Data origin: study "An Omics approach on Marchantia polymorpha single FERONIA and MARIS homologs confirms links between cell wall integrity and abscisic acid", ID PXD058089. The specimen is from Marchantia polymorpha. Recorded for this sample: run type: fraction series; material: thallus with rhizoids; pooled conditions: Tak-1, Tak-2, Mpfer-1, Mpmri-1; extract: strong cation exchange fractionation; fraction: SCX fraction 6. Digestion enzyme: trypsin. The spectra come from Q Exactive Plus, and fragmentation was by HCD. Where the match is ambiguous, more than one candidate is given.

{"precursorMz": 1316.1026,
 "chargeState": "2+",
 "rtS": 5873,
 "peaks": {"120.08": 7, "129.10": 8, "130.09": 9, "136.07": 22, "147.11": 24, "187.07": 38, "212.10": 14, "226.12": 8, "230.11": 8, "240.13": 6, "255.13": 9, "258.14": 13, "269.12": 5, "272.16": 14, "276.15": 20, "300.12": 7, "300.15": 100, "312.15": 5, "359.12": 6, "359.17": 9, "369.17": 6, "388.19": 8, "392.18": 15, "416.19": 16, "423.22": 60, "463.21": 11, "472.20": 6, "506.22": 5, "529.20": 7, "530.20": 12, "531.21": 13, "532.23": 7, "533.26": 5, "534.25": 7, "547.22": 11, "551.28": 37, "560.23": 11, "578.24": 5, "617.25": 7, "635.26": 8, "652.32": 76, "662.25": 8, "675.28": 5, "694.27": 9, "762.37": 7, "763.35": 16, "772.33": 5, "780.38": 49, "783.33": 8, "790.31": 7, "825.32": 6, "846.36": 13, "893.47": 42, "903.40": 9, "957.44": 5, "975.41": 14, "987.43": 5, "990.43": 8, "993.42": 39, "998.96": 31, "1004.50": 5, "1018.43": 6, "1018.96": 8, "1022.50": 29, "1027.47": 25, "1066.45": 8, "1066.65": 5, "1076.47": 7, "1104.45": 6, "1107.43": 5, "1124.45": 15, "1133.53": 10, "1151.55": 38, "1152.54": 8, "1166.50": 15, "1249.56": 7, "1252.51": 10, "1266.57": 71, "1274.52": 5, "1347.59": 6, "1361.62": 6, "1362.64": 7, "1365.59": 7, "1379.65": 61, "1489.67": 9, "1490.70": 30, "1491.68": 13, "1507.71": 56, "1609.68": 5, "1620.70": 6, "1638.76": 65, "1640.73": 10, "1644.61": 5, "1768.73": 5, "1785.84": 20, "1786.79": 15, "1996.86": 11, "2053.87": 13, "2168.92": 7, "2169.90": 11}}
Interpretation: DALYDGPNFMQLDEELQTQFEK
Confidence: confident, 99%
PTMs: none; Calculated monoisotopic mass: 2630.1846 Da; Precursor error: +2.3 ppm; Intensity explained: 80%; Bonds covered: 19 of 21; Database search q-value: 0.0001; Protein match: Mitochondrial glycoprotein (AXG93_3040s1180, A0A176VZR4); Position in protein: 201-222; Taxon: Marchantia polymorpha; Observed mass: 2630.191 Da
Explained peaks: 120.08: Imm-F; 129.10: y1-H2O; 130.09: y1-NH3; 136.07: Imm-Y; 147.11: y1; 187.07: b2; 212.10: int. PN; 230.11: int. QT; 258.14: y2-H2O; 269.12: int. GPN; 272.16: a3; 276.15: y2; 300.15: b3; 359.17: int. PNF; 392.18: int. LYD; 416.19: int. GPNF; 423.22: y3; 463.21: b4; 506.22: int. TQFE; 533.26: y4-H2O; 534.25: y4-NH3; 551.28: y4; 560.23: b5-H2O; 578.24: b5; 617.25: b6-H2O; 635.26: b6; 652.32: y5; 762.37: y6-H2O; 763.35: y6-NH3; 780.38: y6; 846.36: b8; 893.47: y7; 975.41: b9-H2O; 990.43: y16-NH3 2+; 993.42: b9; 998.96: y16 2+; 1004.50: y8-H2O; 1018.96: y17-NH3 2+; 1022.50: y8; 1027.47: y17 2+; 1076.47: y18-NH3 2+; 1107.43: b10-NH3; 1124.45: b10; 1133.53: y9-H2O; 1151.55: y9; 1166.50: y19 2+; 1249.56: y10-NH3; 1252.51: b11; 1266.57: y10; 1347.59: b12-H2O; 1362.64: y11-NH3; 1365.59: b12; 1379.65: y11; 1490.70: y12-NH3; 1507.71: y12; 1609.68: b14; 1638.76: y13; 1785.84: y14